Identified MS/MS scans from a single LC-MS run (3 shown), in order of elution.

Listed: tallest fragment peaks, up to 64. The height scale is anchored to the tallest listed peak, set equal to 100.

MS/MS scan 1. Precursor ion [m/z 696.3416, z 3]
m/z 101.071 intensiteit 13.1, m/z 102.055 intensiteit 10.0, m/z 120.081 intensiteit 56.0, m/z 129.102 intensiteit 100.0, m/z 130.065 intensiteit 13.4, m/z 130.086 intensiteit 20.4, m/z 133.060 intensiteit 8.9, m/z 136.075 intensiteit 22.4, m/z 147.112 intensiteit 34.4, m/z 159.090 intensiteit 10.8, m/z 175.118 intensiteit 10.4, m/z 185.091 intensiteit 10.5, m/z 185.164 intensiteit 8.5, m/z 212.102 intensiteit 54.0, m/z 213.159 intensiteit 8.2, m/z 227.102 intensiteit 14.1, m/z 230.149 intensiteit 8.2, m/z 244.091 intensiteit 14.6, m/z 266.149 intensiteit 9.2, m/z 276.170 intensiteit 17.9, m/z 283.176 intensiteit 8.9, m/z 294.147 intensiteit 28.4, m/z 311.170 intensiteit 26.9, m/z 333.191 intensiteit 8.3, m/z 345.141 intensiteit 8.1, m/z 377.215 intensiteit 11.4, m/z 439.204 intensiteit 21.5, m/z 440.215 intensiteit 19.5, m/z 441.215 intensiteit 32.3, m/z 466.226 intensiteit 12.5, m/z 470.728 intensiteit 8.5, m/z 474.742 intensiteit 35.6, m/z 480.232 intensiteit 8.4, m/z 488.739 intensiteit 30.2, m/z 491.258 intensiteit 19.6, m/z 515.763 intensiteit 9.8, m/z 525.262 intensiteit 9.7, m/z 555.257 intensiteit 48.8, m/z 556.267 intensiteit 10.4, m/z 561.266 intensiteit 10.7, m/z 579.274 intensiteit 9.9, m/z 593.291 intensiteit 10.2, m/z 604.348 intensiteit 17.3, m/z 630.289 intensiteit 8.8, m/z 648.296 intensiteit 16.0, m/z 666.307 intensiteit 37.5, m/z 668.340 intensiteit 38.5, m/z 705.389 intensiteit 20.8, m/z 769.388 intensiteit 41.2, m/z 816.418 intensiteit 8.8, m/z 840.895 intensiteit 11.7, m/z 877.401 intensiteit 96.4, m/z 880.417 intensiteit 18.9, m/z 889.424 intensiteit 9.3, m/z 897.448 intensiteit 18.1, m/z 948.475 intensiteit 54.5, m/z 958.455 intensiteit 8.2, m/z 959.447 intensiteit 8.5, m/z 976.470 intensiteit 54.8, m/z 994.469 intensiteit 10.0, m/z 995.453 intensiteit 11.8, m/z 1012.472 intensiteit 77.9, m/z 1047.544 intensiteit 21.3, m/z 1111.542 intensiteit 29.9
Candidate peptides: {"FKDSTSPNVVDQTLNFM[Oxidation]K": 0.99}
Theoretical neutral mass: 2086.0041 Da
Mass error: -0.5 ppm
Measured neutral mass: 2086.003 Da
Fragment ions:
m/z 101.071 intensiteit 13.1 = imm Q, m/z 102.055 intensiteit 10.0 = unknown, m/z 120.081 intensiteit 56.0 = imm F, m/z 129.102 intensiteit 100.0 = y1-H2O, m/z 130.065 intensiteit 13.4 = unknown, m/z 130.086 intensiteit 20.4 = y1-NH3, m/z 133.060 intensiteit 8.9 = unknown, m/z 136.075 intensiteit 22.4 = unknown, m/z 147.112 intensiteit 34.4 = y1, m/z 159.090 intensiteit 10.8 = unknown, m/z 175.118 intensiteit 10.4 = unknown, m/z 185.091 intensiteit 10.5 = int SP, m/z 185.164 intensiteit 8.5 = unknown, m/z 212.102 intensiteit 54.0 = int PN, m/z 213.159 intensiteit 8.2 = unknown, m/z 227.102 intensiteit 14.1 = unknown, m/z 230.149 intensiteit 8.2 = y2-CH4SO, m/z 244.091 intensiteit 14.6 = int DQ, m/z 266.149 intensiteit 9.2 = unknown, m/z 276.170 intensiteit 17.9 = b2, m/z 283.176 intensiteit 8.9 = unknown, m/z 294.147 intensiteit 28.4 = y2, m/z 311.170 intensiteit 26.9 = int PNV, m/z 333.191 intensiteit 8.3 = unknown, m/z 345.141 intensiteit 8.1 = int DQT, m/z 377.215 intensiteit 11.4 = y3-CH4SO, m/z 439.204 intensiteit 21.5 = b8^2+, m/z 440.215 intensiteit 19.5 = unknown, m/z 441.215 intensiteit 32.3 = y3, m/z 466.226 intensiteit 12.5 = unknown, m/z 470.728 intensiteit 8.5 = unknown, m/z 474.742 intensiteit 35.6 = unknown, m/z 480.232 intensiteit 8.4 = unknown, m/z 488.739 intensiteit 30.2 = b9^2+, m/z 491.258 intensiteit 19.6 = y4-CH4SO, m/z 515.763 intensiteit 9.8 = unknown, m/z 525.262 intensiteit 9.7 = int PNVVD, m/z 555.257 intensiteit 48.8 = y4, m/z 556.267 intensiteit 10.4 = unknown, m/z 561.266 intensiteit 10.7 = b5-H2O, m/z 579.274 intensiteit 9.9 = b5, m/z 593.291 intensiteit 10.2 = unknown, m/z 604.348 intensiteit 17.3 = unknown, m/z 630.289 intensiteit 8.8 = unknown, m/z 648.296 intensiteit 16.0 = b6-H2O, m/z 666.307 intensiteit 37.5 = b6, m/z 668.340 intensiteit 38.5 = y5, m/z 705.389 intensiteit 20.8 = y6-CH4SO, m/z 769.388 intensiteit 41.2 = y6, m/z 816.418 intensiteit 8.8 = unknown, m/z 840.895 intensiteit 11.7 = unknown, m/z 877.401 intensiteit 96.4 = b8, m/z 880.417 intensiteit 18.9 = y7-NH3, m/z 889.424 intensiteit 9.3 = unknown, m/z 897.448 intensiteit 18.1 = y7, m/z 948.475 intensiteit 54.5 = a9, m/z 958.455 intensiteit 8.2 = b9-H2O, m/z 959.447 intensiteit 8.5 = b9-NH3, m/z 976.470 intensiteit 54.8 = b9, m/z 994.469 intensiteit 10.0 = y8-H2O, m/z 995.453 intensiteit 11.8 = y8-NH3, m/z 1012.472 intensiteit 77.9 = y8, m/z 1047.544 intensiteit 21.3 = y9-CH4SO, m/z 1111.542 intensiteit 29.9 = y9

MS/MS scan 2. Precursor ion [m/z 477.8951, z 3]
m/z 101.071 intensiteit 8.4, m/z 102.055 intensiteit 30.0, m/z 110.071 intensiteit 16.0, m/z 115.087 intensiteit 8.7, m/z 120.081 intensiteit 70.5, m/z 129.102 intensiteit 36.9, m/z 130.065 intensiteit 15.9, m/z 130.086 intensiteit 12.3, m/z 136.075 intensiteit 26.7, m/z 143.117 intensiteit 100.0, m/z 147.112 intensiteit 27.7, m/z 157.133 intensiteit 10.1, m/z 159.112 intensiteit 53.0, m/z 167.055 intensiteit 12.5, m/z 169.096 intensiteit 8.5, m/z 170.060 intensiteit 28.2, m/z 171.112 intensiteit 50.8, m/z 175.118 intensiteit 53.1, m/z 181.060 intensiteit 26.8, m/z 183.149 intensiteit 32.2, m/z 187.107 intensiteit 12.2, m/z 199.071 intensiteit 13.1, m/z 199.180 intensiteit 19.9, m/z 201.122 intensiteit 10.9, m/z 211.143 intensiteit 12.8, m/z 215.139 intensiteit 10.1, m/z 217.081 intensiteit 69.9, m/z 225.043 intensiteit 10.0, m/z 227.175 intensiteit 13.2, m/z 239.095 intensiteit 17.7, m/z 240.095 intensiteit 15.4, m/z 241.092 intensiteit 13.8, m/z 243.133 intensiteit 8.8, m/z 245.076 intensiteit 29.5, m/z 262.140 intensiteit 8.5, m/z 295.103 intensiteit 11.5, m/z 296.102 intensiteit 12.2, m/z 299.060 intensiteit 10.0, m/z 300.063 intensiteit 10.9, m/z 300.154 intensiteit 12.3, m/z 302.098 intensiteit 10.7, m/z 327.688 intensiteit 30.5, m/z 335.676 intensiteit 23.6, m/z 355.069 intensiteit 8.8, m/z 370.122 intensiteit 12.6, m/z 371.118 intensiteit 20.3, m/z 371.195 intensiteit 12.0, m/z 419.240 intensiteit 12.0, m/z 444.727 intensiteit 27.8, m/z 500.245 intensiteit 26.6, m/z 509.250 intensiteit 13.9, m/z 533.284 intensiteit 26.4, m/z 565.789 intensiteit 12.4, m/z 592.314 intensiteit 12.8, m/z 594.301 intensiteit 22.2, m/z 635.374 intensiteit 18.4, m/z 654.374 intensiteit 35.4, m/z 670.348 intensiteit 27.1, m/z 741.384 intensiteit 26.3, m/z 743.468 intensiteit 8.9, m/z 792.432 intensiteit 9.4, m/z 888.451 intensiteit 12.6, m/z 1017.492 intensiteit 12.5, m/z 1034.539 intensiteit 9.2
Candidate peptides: {"DEGLEFAHNMIR": 0.99}
Theoretical neutral mass: 1430.6612 Da
Mass error: +1.5 ppm
Measured neutral mass: 1430.663 Da
Fragment ions:
m/z 101.071 intensiteit 8.4 = unknown, m/z 102.055 intensiteit 30.0 = imm E, m/z 110.071 intensiteit 16.0 = imm H, m/z 115.087 intensiteit 8.7 = unknown, m/z 120.081 intensiteit 70.5 = imm F, m/z 129.102 intensiteit 36.9 = unknown, m/z 130.065 intensiteit 15.9 = unknown, m/z 130.086 intensiteit 12.3 = unknown, m/z 136.075 intensiteit 26.7 = unknown, m/z 143.117 intensiteit 100.0 = unknown, m/z 147.112 intensiteit 27.7 = unknown, m/z 157.133 intensiteit 10.1 = unknown, m/z 159.112 intensiteit 53.0 = unknown, m/z 167.055 intensiteit 12.5 = unknown, m/z 169.096 intensiteit 8.5 = unknown, m/z 170.060 intensiteit 28.2 = unknown, m/z 171.112 intensiteit 50.8 = unknown, m/z 175.118 intensiteit 53.1 = y1, m/z 181.060 intensiteit 26.8 = unknown, m/z 183.149 intensiteit 32.2 = unknown, m/z 187.107 intensiteit 12.2 = unknown, m/z 199.071 intensiteit 13.1 = unknown, m/z 199.180 intensiteit 19.9 = unknown, m/z 201.122 intensiteit 10.9 = unknown, m/z 211.143 intensiteit 12.8 = unknown, m/z 215.139 intensiteit 10.1 = unknown, m/z 217.081 intensiteit 69.9 = a2, m/z 225.043 intensiteit 10.0 = unknown, m/z 227.175 intensiteit 13.2 = unknown, m/z 239.095 intensiteit 17.7 = unknown, m/z 240.095 intensiteit 15.4 = unknown, m/z 241.092 intensiteit 13.8 = unknown, m/z 243.133 intensiteit 8.8 = unknown, m/z 245.076 intensiteit 29.5 = b2, m/z 262.140 intensiteit 8.5 = unknown, m/z 295.103 intensiteit 11.5 = unknown, m/z 296.102 intensiteit 12.2 = unknown, m/z 299.060 intensiteit 10.0 = unknown, m/z 300.063 intensiteit 10.9 = unknown, m/z 300.154 intensiteit 12.3 = int EGL, m/z 302.098 intensiteit 10.7 = b3, m/z 327.688 intensiteit 30.5 = unknown, m/z 335.676 intensiteit 23.6 = y5^2+, m/z 355.069 intensiteit 8.8 = unknown, m/z 370.122 intensiteit 12.6 = unknown, m/z 371.118 intensiteit 20.3 = unknown, m/z 371.195 intensiteit 12.0 = y6^2+, m/z 419.240 intensiteit 12.0 = y3, m/z 444.727 intensiteit 27.8 = y7^2+, m/z 500.245 intensiteit 26.6 = y8-H2O^2+, m/z 509.250 intensiteit 13.9 = y8^2+, m/z 533.284 intensiteit 26.4 = y4, m/z 565.789 intensiteit 12.4 = y9^2+, m/z 592.314 intensiteit 12.8 = unknown, m/z 594.301 intensiteit 22.2 = y10^2+, m/z 635.374 intensiteit 18.4 = unknown, m/z 654.374 intensiteit 35.4 = unknown, m/z 670.348 intensiteit 27.1 = y5, m/z 741.384 intensiteit 26.3 = y6, m/z 743.468 intensiteit 8.9 = unknown, m/z 792.432 intensiteit 9.4 = unknown, m/z 888.451 intensiteit 12.6 = y7, m/z 1017.492 intensiteit 12.5 = y8, m/z 1034.539 intensiteit 9.2 = unknown

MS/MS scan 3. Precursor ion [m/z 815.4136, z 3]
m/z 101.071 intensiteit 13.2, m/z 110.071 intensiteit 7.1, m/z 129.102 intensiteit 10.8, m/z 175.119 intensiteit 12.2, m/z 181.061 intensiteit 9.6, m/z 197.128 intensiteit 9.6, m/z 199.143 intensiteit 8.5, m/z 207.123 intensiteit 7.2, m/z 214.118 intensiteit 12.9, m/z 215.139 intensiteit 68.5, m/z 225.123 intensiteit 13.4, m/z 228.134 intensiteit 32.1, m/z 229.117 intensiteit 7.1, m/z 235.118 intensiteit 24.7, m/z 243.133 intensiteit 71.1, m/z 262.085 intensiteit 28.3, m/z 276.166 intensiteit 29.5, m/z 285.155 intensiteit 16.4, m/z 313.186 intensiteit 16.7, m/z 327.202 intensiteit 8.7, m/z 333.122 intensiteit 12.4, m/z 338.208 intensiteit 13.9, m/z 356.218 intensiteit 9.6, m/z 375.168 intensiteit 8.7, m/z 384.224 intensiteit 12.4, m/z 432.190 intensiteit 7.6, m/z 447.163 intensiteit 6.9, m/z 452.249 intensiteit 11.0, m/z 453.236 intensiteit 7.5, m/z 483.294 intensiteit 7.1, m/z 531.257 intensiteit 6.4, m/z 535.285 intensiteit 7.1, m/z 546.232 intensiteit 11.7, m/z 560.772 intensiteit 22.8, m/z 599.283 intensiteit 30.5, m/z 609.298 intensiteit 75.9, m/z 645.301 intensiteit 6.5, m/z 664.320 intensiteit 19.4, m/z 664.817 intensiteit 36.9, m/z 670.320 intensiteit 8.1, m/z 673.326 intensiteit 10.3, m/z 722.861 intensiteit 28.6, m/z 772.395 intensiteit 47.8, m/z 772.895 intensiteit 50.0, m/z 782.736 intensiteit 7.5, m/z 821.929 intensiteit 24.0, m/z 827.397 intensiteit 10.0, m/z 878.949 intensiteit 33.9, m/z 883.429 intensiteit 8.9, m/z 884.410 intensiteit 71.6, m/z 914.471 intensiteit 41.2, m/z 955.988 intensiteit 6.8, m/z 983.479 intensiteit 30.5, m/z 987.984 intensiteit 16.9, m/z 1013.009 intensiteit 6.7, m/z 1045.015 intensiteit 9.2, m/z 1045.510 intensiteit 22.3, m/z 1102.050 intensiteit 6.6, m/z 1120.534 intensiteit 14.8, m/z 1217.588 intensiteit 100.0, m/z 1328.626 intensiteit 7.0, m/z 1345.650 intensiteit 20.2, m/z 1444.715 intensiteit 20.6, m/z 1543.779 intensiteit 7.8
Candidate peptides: {"ELLNM[Oxidation]ANVVVQPHVGSATYETR": 0.99}
Theoretical neutral mass: 2443.2166 Da
Mass error: +1.0 ppm
Protein match: D-isomer specific 2-hydroxyacid dehydrogenase NAD-binding domain-containing protein (AXG93_2490s1580, A0A176W5Q6)
Protein's organism: Marchantia polymorpha
Measured neutral mass: 2443.219 Da
Fragment ions:
m/z 101.071 intensiteit 13.2 = imm Q, m/z 110.071 intensiteit 7.1 = imm H, m/z 129.102 intensiteit 10.8 = unknown, m/z 175.119 intensiteit 12.2 = y1, m/z 181.061 intensiteit 9.6 = unknown, m/z 197.128 intensiteit 9.6 = unknown, m/z 199.143 intensiteit 8.5 = int VV, m/z 207.123 intensiteit 7.2 = int PH-CO, m/z 214.118 intensiteit 12.9 = int NV, m/z 215.139 intensiteit 68.5 = a2, m/z 225.123 intensiteit 13.4 = b2-H2O, m/z 228.134 intensiteit 32.1 = int LN, m/z 229.117 intensiteit 7.1 = unknown, m/z 235.118 intensiteit 24.7 = int PH, m/z 243.133 intensiteit 71.1 = b2, m/z 262.085 intensiteit 28.3 = int NM[Oxidation], m/z 276.166 intensiteit 29.5 = y2, m/z 285.155 intensiteit 16.4 = int ANV, m/z 313.186 intensiteit 16.7 = int NVV, m/z 327.202 intensiteit 8.7 = int VVQ, m/z 333.122 intensiteit 12.4 = int NM[Oxidation]A, m/z 338.208 intensiteit 13.9 = b3-H2O, m/z 356.218 intensiteit 9.6 = b3, m/z 375.168 intensiteit 8.7 = int LNM[Oxidation], m/z 384.224 intensiteit 12.4 = int ANVV, m/z 432.190 intensiteit 7.6 = int M[Oxidation]ANV, m/z 447.163 intensiteit 6.9 = int NM[Oxidation]AN, m/z 452.249 intensiteit 11.0 = b4-H2O, m/z 453.236 intensiteit 7.5 = b4-NH3, m/z 483.294 intensiteit 7.1 = unknown, m/z 531.257 intensiteit 6.4 = unknown, m/z 535.285 intensiteit 7.1 = unknown, m/z 546.232 intensiteit 11.7 = unknown, m/z 560.772 intensiteit 22.8 = y10^2+, m/z 599.283 intensiteit 30.5 = b5-H2O, m/z 609.298 intensiteit 75.9 = y11^2+, m/z 645.301 intensiteit 6.5 = unknown, m/z 664.320 intensiteit 19.4 = y12-H2O^2+, m/z 664.817 intensiteit 36.9 = y12-NH3^2+, m/z 670.320 intensiteit 8.1 = b6-H2O, m/z 673.326 intensiteit 10.3 = y12^2+, m/z 722.861 intensiteit 28.6 = y13^2+, m/z 772.395 intensiteit 47.8 = y14^2+, m/z 772.895 intensiteit 50.0 = y14^2+ isotope, m/z 782.736 intensiteit 7.5 = unknown, m/z 821.929 intensiteit 24.0 = y15^2+, m/z 827.397 intensiteit 10.0 = unknown, m/z 878.949 intensiteit 33.9 = y16^2+, m/z 883.429 intensiteit 8.9 = b8-H2O, m/z 884.410 intensiteit 71.6 = y8, m/z 914.471 intensiteit 41.2 = y17^2+, m/z 955.988 intensiteit 6.8 = y18-CH4SO^2+, m/z 983.479 intensiteit 30.5 = y9, m/z 987.984 intensiteit 16.9 = y18^2+, m/z 1013.009 intensiteit 6.7 = y19-CH4SO^2+, m/z 1045.015 intensiteit 9.2 = y19^2+, m/z 1045.510 intensiteit 22.3 = y19^2+ isotope, m/z 1102.050 intensiteit 6.6 = unknown, m/z 1120.534 intensiteit 14.8 = y10, m/z 1217.588 intensiteit 100.0 = y11, m/z 1328.626 intensiteit 7.0 = y12-NH3, m/z 1345.650 intensiteit 20.2 = y12, m/z 1444.715 intensiteit 20.6 = y13, m/z 1543.779 intensiteit 7.8 = y14

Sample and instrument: Derived from Marchantia polymorpha. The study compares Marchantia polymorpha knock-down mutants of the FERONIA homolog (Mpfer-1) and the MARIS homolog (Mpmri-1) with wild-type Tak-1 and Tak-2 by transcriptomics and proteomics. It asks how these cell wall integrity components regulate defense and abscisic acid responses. Sample details: run type: fraction series; material: thallus with rhizoids; pooled conditions: Tak-1, Tak-2, Mpfer-1, Mpmri-1; extract: strong cation exchange fractionation; fraction: SCX fraction 8. The peptides come from proteins digested with trypsin. Fragmentation was carried out by HCD, with Q Exactive Plus as the instrument.